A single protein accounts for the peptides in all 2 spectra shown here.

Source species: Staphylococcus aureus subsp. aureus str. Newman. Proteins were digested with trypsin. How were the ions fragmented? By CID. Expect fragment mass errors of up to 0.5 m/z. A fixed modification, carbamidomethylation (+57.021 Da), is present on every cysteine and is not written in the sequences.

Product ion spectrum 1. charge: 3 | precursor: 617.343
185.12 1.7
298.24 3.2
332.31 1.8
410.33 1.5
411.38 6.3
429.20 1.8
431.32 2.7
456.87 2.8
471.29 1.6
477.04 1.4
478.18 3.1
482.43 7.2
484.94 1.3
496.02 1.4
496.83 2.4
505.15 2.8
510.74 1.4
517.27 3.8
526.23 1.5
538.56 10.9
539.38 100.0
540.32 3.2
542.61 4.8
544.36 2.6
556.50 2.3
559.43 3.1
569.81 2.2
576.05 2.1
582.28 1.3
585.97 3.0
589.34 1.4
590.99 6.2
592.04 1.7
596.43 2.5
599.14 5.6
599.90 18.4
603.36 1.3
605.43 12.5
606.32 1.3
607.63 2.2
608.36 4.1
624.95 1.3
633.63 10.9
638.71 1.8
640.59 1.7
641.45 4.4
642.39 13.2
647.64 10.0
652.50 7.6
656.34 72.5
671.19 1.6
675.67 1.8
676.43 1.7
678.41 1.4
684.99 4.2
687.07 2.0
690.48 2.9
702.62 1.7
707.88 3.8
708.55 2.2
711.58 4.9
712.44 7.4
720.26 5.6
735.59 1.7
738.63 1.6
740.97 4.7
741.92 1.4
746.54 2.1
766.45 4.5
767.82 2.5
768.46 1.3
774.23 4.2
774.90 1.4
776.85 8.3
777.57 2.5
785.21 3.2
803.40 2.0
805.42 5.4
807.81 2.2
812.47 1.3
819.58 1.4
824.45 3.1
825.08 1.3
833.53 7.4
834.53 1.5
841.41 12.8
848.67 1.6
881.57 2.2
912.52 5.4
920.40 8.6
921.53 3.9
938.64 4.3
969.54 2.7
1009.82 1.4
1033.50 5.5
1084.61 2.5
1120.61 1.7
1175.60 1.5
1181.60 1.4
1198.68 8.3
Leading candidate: K(+8)LLDYAEAGDNIGALLR(+10)
Estimated probability: 99%
Fragment assignments: {"298.24": "y2", "411.38": "y3", "482.43": "y4", "539.38": "y5", "652.50": "y6", "766.45": "y7", "881.57": "y8", "938.64": "y9", "569.81": "y11 2+", "605.43": "y12 2+", "687.07": "y13 2+", "641.45": "b5", "712.44": "b6", "841.41": "b7", "912.52": "b8", "456.87": "b8 2+", "969.54": "b9", "1084.61": "b10", "1198.68": "b11", "599.90": "b11 2+", "656.34": "b12 2+", "684.99": "b13 2+", "776.85": "b15 2+", "833.53": "b16 2+", "647.64": "b12-H2O 2+", "540.32": "y5 isotope"}

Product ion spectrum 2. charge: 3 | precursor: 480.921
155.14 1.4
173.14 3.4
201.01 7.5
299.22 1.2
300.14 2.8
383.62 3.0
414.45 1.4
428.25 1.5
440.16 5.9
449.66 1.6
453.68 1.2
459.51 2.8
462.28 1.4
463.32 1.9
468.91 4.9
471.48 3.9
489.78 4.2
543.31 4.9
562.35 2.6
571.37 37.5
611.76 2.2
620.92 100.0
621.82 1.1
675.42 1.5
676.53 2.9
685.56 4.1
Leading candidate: AEVYVLSK(+8)DEGGR(+10)
Estimated probability: 99%
Fragment assignments: {"299.22": "y3", "428.25": "y4", "543.31": "y5", "383.62": "y7 2+", "489.78": "y9 2+", "571.37": "y10 2+", "620.92": "y11 2+", "685.56": "y12 2+", "201.01": "b2", "300.14": "b3", "562.35": "b5", "675.42": "b6", "676.53": "y12-H2O 2+", "173.14": "a2"}

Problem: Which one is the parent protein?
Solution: Elongation factor Tu (tuf, A6QEK0).

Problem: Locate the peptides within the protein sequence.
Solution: KLLDYAEAGDNIGALLR (264-280), AEVYVLSKDEGGR (307-319).

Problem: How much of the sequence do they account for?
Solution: Coverage = 30/394 residues = 8%.